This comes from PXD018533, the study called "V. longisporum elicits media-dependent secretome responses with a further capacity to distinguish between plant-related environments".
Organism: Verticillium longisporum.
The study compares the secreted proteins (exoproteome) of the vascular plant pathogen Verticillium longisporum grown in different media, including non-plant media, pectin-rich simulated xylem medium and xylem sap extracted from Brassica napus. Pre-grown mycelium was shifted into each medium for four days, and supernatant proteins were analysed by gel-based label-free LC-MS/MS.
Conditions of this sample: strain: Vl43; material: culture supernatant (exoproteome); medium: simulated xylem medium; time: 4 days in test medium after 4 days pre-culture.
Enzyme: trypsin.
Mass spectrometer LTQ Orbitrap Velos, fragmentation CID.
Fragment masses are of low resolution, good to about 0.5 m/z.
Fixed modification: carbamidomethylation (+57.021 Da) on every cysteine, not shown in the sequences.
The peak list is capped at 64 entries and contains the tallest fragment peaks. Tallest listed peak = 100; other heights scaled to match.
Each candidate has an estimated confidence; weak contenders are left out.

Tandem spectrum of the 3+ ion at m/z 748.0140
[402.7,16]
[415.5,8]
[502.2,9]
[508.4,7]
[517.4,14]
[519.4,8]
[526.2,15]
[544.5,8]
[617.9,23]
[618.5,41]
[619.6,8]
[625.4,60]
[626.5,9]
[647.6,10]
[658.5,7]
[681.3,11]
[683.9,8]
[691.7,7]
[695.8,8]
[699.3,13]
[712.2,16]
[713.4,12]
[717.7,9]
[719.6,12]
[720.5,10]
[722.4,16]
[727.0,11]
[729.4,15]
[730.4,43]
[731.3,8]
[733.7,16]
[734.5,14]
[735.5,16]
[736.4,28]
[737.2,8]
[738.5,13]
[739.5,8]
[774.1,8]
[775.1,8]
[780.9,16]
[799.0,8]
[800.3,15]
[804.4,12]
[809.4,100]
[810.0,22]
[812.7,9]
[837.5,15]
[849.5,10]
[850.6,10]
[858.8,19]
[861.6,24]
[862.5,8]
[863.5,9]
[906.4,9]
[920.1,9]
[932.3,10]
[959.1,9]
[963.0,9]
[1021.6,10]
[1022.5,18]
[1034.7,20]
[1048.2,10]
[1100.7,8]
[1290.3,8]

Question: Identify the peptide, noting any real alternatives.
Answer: PDLTVVDPDNEDAGWTDNIR (very high, 98%)

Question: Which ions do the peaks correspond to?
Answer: y14^2 = 809.4 | b6 = 625.4 | y5 = 618.5 | y7 = 861.6 | b19^2 = 1034.7 | y15^2 = 858.8 | b5 = 526.2 | b8 = 837.5 | y4 = 517.4 | y6 = 804.4 | b6 13C = 626.5 | y17^2 = 959.1 | b16^2 = 863.5 | y7 13C = 862.5 | y5 13C = 619.6 | b13^2 = 691.7 | b5-18 = 508.4

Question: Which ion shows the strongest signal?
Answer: m/z 809.4, ion y14^2, the last 14 residues (DPDNEDAGWTDNIR), charge 2+.

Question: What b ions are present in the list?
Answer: b5, b6, b8, b13, b16 and b19.

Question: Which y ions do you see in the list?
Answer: y4, y5, y6, y7, y14, y15 and y17.

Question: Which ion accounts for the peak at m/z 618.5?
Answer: Assignment for m/z 618.5: y5, i.e. the last 5 residues (TDNIR), charge 1+.